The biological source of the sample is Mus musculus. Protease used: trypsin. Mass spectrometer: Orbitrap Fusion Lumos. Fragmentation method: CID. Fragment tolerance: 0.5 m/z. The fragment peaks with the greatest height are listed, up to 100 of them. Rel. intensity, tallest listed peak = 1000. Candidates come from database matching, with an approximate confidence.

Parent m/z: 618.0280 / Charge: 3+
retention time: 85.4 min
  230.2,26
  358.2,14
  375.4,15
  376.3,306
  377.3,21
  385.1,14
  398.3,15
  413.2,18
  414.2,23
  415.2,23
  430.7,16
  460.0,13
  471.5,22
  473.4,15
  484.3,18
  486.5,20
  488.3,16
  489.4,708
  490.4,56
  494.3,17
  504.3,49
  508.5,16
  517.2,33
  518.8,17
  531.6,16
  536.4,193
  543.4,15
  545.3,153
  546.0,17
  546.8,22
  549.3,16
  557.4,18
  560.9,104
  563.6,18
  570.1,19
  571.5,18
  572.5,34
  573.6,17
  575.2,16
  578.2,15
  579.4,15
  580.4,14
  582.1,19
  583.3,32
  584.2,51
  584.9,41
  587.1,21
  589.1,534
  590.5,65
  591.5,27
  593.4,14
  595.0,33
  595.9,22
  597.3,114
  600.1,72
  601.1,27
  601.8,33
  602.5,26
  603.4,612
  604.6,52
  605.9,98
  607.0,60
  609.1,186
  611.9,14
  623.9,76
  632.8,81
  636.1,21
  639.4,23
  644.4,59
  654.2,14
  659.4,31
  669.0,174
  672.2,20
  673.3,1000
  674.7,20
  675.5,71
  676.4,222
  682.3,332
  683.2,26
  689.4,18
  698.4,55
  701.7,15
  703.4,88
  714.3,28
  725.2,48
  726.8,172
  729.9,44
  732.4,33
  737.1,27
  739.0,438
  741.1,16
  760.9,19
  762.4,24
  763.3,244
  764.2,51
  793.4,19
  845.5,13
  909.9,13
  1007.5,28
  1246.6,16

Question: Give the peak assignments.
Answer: {"b11-H2O++": 673.3, "y2": 489.4, "b9++": 589.1, "b12++": 739.0, "b11++": 682.3, "y1": 376.3, "b5": 763.3, "y8-H2O++": 536.4, "y8++": 545.3, "b8++": 560.9, "b10++": 632.8, "y4": 675.5, "y2 isotope": 490.4, "b5 isotope": 764.2, "b7++": 504.3, "b3": 517.2, "y5": 732.4, "b7": 1007.5, "y1 isotope": 377.3}

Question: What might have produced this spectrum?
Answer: [+229.1629]-GTEVFPM[+15.9949]LGSVLK[+229.1629]
Probability correct: 99%
Could also be: none in contention

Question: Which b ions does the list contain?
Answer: b3, b5, b7, b8, b9, b10, b11 and b12.

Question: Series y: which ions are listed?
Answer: y1, y2, y4, y5 and y8.

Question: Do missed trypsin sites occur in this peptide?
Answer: Missed sites: 0.

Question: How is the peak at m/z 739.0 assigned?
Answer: At m/z 739.0 the ion is b12++, which denotes the first 12 residues (GTEVFPMLGSVL), charge 2+.